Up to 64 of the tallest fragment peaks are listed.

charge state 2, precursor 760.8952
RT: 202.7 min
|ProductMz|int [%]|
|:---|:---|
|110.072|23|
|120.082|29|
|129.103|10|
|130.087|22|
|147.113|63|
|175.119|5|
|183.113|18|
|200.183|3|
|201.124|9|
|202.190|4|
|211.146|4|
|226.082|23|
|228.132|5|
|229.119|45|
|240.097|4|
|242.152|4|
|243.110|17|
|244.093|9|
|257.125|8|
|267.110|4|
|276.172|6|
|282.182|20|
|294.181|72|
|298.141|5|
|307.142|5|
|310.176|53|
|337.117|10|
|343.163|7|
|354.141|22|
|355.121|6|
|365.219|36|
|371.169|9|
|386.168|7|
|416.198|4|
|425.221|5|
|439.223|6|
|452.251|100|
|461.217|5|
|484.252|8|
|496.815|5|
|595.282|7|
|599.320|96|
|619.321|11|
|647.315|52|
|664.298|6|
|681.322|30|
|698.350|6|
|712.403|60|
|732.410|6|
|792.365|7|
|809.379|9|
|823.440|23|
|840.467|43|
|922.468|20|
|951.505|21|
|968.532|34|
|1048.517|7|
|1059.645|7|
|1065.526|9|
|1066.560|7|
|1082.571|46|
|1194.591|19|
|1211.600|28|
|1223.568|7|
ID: [Gln->pyro-Glu]-QVVENQQLFSAFK
Conf.: confident, 99%
Calculated monoisotopic mass: 1519.7671 Da
Bonds covered: 10 of 12
Protein match: Microtubule cross-linking factor 1 (MTCL1, Q9Y4B5)
Residues: 1131-1143
Neutral mass: 1519.776 Da
Stretches of unproven order: Q1-V3
Fragment ions: 120.08: imm. F, 129.10: y1-H2O, 130.09: y1-NH3, 147.11: y1, 183.11: a2, 201.12: VE-CO internal, 226.08: EN-H2O internal, 229.12: VE internal, 242.15: QL internal, 243.11: NQ internal, 244.09: EN internal, 257.13: QQ internal, 276.17: y2-H2O, 282.18: a3, 294.18: y2, 310.18: b3, 343.16: VEN internal, 365.22: y3, 371.17: NQQ internal, 439.22: b4, 452.25: y4, 484.25: NQQL internal, 599.32: y5, 664.30: b6-NH3, 681.32: b6, 712.40: y6, 809.38: b7, 823.44: y7-NH3, 840.47: y7, 922.47: b8, 951.51: y8-NH3, 968.53: y8, 1082.57: y9, 1194.59: y10-NH3, 1211.60: y10

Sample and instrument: The sample derives from Homo sapiens. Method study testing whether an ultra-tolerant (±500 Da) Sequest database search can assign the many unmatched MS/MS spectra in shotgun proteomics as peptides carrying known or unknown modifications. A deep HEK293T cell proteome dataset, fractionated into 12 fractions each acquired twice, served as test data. Digestion of the proteins employed trypsin. Method used for fragmentation: HCD.